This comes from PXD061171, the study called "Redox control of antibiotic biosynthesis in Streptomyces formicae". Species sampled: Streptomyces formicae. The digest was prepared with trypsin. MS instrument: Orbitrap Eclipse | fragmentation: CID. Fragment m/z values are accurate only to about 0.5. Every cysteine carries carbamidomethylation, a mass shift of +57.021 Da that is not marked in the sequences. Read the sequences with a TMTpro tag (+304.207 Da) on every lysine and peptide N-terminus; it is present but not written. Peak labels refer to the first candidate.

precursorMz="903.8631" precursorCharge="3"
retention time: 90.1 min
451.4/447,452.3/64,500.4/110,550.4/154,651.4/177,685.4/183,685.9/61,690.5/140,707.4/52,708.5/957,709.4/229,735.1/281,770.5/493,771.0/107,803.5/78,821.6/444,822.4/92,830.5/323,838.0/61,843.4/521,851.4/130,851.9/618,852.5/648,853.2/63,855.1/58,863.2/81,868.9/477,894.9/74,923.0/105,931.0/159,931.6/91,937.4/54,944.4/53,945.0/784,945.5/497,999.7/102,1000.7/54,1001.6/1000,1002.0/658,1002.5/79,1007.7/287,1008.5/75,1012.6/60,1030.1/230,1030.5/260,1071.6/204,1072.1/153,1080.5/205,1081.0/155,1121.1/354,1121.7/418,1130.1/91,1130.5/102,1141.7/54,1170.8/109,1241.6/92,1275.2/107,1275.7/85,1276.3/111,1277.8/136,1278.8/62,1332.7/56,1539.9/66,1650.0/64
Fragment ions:
451.4  y1 +K
550.4  y2 +V
651.4  y3 +T
708.5  y4 +G
821.6  y5 +I
1007.7  y6 +W
1170.8  y7 +Y
1241.6  y8 +A
937.4  y14++
999.7  b3 +KVY
500.4  b3++
685.4  b7++
735.1  b8++ +V
1539.9  b9 +A
770.5  b9++
851.9  b10++ +Y
945.0  b11++ +W
1001.6  b12++ +I
1030.5  b13++ +G
1080.5  b14++ +T
1130.5  b15++ +V
690.5  y4-H2O
803.5  y5-H2O
1071.6  b14-H2O++
1121.1  b15-H2O++
452.3  y1 M+1
709.4  y4 M+1
822.4  y5 M+1
1000.7  b3 M+1
1008.5  y6 M+1
Best candidate: KVYPGTDVAYWIGTVK
Certainty: near certain, 99%
Modifications: only the fixed ones; Explained intensity: 57%; Cleavages seen: 11 of 15; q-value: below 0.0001; Protein match: Uncharacterized protein (KY5_6404c, A0A291QIL1); Residues: 95-110; Protein's organism: Streptomyces formicae